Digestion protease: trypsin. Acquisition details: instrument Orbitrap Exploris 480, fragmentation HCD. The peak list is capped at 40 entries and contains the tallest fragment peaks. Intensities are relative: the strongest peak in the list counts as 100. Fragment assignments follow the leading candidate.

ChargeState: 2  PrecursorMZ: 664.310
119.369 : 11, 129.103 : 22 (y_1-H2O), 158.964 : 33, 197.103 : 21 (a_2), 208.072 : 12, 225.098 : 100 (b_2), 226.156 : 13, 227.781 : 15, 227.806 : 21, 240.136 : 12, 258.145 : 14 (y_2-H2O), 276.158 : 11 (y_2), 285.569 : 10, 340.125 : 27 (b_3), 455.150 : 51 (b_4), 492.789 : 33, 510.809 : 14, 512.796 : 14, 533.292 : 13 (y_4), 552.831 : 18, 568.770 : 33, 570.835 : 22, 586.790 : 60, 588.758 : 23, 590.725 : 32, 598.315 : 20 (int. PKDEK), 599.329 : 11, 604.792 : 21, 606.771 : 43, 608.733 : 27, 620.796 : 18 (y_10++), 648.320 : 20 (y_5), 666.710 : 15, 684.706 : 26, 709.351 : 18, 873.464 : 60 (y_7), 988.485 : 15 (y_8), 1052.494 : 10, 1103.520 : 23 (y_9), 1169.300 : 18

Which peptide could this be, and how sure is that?
SHDDPKDEKEK, near certain